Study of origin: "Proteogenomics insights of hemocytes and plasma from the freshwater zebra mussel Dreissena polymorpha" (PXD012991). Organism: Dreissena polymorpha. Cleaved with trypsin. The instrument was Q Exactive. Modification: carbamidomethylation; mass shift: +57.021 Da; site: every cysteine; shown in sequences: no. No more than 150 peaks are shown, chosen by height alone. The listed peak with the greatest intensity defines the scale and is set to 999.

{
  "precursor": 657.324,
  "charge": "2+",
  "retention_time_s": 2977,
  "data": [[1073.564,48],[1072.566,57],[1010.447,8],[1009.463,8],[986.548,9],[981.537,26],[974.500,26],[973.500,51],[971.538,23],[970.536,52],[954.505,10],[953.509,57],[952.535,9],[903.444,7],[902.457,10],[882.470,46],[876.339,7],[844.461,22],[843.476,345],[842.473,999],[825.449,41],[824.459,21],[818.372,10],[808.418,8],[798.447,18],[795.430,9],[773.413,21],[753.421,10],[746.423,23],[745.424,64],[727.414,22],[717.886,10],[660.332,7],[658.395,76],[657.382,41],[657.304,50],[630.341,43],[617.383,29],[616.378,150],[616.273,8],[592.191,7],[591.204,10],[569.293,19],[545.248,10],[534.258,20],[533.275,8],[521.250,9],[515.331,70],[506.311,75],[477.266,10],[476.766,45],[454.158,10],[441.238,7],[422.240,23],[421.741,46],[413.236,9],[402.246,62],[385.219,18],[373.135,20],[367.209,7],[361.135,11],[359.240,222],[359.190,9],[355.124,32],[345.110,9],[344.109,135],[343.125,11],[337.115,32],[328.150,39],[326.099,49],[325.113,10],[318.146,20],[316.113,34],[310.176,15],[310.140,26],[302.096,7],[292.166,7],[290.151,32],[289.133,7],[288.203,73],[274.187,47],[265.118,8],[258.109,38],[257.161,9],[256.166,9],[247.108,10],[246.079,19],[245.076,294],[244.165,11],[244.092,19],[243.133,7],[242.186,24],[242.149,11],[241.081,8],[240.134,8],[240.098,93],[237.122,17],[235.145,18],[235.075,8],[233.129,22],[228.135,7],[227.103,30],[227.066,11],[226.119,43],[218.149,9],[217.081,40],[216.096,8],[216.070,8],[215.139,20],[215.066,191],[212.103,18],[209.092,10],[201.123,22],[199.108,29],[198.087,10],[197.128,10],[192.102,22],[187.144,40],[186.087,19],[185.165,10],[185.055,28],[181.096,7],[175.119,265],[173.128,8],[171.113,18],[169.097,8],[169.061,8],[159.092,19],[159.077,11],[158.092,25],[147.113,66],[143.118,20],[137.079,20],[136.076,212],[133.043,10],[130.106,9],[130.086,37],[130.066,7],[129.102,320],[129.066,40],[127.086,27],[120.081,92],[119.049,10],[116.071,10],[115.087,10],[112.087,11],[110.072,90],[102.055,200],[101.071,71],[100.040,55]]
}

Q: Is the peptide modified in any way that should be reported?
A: Yes. Modification(s): acetylation on the N-terminus.

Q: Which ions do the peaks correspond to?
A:
ion	m/z
y(1) +R	175.119
y(2) +V	274.187
y(3) +Q	402.246
y(4) +L	515.331
y(5) +T	616.378
y(6) +E	745.424
y(7) +P	842.473
y(7)^2	421.741
y(8) +Q	970.536
b(1) +[+42.0106]-G	100.040
b(2) +D	215.066
b(3) +E	344.109
y(1)-17	158.092
y(2)-17	257.161
y(3)-17	385.219
y(6)-18	727.414
y(7)-18	824.459
y(7)-17	825.449
y(8)-17	953.509
y(8)-18^2	476.766
b(3)-18	326.099
b(4)-18	454.158
a(3)	316.113
int(TL-28)	187.144
int(TL-18)	197.128
int(PE-28)	199.108
int(PE-18)	209.092
int(TL)	215.139
int(DE-28)	217.081
int(QP)	226.119
int(DE-18)	227.066
int(PE)	227.103
int(QV)	228.135
int(EQ-18)	240.098
int(LQ)	242.149
int(DE)	245.076
int(EQ)	258.109
int(PET-18)	310.140
int(PET)	328.150
int(DEQ-18)	355.124
int(DEQ)	373.135
int(PETL)	441.238
int(PETLQ)	569.293
imm Q	101.071
imm E	102.055
imm R-17	112.087
b(2) isotope	216.070
int(DE) isotope	246.079
b(3) isotope	345.110
y(7)^2 isotope	422.240
y(8)-18^2 isotope	477.266
y(5) isotope	617.383
y(6) isotope	746.423
y(7) isotope	843.476
y(8)-17 isotope	954.505
y(8) isotope	971.538

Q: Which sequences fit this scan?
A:
* [+42.0106]-GDEQPETLQVR 0.90

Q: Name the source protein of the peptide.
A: PDZ and LIM domain protein Zasp (DPMN_030917, A0A9D4RIS3), residues 2 to 12.

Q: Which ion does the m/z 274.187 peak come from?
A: Ion: y(2). m/z: 274.187. Corresponds to the last 2 residues (VR), charge 1+.

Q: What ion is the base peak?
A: m/z 842.473: y(7), the last 7 residues (PETLQVR), charge 1+.

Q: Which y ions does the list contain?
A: y1, y2, y3, y4, y5, y6, y7 and y8.